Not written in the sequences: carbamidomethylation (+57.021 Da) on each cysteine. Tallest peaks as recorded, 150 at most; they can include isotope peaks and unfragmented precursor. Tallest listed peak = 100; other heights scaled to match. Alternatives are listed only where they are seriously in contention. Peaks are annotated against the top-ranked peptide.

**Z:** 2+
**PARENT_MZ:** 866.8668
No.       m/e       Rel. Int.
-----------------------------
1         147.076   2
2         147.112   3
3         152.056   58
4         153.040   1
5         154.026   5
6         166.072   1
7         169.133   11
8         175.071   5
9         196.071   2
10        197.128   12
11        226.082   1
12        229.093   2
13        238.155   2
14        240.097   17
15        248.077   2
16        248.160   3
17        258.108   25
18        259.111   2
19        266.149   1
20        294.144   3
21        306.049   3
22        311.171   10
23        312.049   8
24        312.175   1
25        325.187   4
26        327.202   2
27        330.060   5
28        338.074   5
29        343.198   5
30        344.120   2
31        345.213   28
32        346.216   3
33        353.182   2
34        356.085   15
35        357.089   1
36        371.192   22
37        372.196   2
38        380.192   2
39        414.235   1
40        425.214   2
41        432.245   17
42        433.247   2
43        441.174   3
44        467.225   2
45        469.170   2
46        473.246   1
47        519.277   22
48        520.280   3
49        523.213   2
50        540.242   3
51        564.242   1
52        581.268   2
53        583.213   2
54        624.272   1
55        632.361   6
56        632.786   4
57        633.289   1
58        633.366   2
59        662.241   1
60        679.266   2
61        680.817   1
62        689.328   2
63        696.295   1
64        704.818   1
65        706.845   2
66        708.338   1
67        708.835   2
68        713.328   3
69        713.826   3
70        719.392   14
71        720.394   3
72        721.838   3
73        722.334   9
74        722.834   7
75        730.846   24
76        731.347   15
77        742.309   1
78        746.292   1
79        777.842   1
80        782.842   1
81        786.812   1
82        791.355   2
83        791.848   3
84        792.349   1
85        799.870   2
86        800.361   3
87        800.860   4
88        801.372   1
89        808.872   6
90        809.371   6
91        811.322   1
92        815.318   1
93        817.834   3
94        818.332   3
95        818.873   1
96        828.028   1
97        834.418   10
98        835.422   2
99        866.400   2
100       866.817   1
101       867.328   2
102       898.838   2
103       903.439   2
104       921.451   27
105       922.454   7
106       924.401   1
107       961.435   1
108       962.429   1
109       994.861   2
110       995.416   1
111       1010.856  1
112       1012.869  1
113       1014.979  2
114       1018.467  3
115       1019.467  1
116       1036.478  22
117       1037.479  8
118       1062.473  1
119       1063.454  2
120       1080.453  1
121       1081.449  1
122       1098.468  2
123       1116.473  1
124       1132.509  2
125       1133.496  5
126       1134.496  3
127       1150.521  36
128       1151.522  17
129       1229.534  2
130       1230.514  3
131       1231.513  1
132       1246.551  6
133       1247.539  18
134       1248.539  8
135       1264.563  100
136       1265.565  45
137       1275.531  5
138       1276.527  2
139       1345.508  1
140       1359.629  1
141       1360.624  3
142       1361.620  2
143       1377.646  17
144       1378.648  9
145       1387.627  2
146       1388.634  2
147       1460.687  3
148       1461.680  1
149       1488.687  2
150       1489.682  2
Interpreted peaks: 147.112: y_1; 248.160: y_2; 345.213: y_3; 432.245: y_4; 519.277: y_5; 632.361: y_6; 719.392: y_7; 834.418: y_8; 921.451: y_9; 1036.478: y_10; 1150.521: y_11; 1264.563: y_12; 632.786: y_12^2+; 1377.646: y_13; 689.328: y_13^2+; 175.071: b_2; 356.085: b_3; 469.170: b_4; 583.213: b_5; 327.202: y_3-18; 414.235: y_4-18; 903.439: y_9-18; 1018.467: y_10-18; 1132.509: y_11-18; 1133.496: y_11-17; 1246.551: y_12-18; 1247.539: y_12-17; 624.272: y_12-17^2+; 1359.629: y_13-18; 1360.624: y_13-17; 680.817: y_13-17^2+; 1460.687: y_14-98; 730.846: y_14-98^2+; 258.108: b_3-98; 338.074: b_3-18; 371.192: b_4-98; 1116.473: b_11-98; 147.076: a_2; 441.174: a_4; 229.093: int NN; 344.120: int NND; 259.111: b_3-98 isotope; 346.216: y_3 isotope; 357.089: b_3 isotope; 372.196: b_4-98 isotope; 433.247: y_4 isotope; 520.280: y_5 isotope; 633.289: y_12^2+ isotope; 633.366: y_6 isotope; 720.394: y_7 isotope; 731.347: y_14-98^2+ isotope; 835.422: y_8 isotope; 922.454: y_9 isotope; 1019.467: y_10-18 isotope; 1037.479: y_10 isotope; 1134.496: y_11-17 isotope; 1151.522: y_11 isotope; 1248.539: y_12-17 isotope; 1265.565: y_12 isotope; 1361.620: y_13-17 isotope; 1378.648: y_13 isotope; 1461.680: y_14-98 isotope
Top candidate: SST[+79.9663]INNDSDSLSSPTK
Probability correct: 0.45
Other candidates: SS[+79.9663]TINNDSDSLSSPTK, probability 0.35; S[+79.9663]STINNDSDSLSSPTK, probability 0.20
Observed mass: 1731.719 Da

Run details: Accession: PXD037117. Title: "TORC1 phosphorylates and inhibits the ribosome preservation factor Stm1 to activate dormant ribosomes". Species listed for the study: Saccharomyces cerevisiae and Homo sapiens. Acquired on Orbitrap Fusion Lumos.